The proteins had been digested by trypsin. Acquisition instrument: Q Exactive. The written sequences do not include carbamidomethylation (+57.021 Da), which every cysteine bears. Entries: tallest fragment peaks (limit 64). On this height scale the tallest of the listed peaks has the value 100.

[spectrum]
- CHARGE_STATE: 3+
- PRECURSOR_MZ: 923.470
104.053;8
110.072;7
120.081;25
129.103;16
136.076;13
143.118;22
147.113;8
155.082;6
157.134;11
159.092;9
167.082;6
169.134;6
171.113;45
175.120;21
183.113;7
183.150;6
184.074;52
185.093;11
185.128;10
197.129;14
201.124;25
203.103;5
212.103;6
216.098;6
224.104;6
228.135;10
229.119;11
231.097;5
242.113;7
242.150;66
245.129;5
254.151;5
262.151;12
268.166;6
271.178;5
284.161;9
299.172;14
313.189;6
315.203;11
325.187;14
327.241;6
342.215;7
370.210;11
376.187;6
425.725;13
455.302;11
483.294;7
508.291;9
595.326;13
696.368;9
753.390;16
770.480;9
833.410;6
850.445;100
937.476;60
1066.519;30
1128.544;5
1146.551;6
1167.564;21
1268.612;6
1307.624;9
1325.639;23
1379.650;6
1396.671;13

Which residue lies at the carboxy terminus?
R, arginine.

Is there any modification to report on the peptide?
No.

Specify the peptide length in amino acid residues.
Its length is 29 residues.

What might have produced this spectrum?
GLALGASTVMMGGLLAGTTESPGTSFVSR
Confidence: very high

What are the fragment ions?
- y8+, 850.445
- b3+, 242.150
- y9+, 937.476
- b2+, 171.113
- y10+, 1066.519
- TV internal, 201.124
- Imm-F, 120.081
- y13+, 1325.639
- a2+, 143.118
- y1+, 175.120
- y11+, 1167.564
- y7+, 753.390
- y14+, 1396.671
- y8++, 425.725
- y5+, 595.326
- y2+, 262.151
- SP internal, 185.093
- LA-CO internal, 157.134
- GGL internal, 228.135
- LA internal, 185.128
- y4+, 508.291
- y13-H2O+, 1307.624
- y6+, 696.368
- Imm-M, 104.053
- TV-H2O internal, 183.113
- b6+, 483.294
- SPG internal, 242.113
- y14-NH3+, 1379.650
- SP-H2O internal, 167.082
- ALGA internal, 313.189
- y12+, 1268.612
- GAS internal, 216.098
- PG internal, 155.082
- SPG-H2O internal, 224.104
- y8-NH3+, 833.410
- TE internal, 231.097
- TT internal, 203.103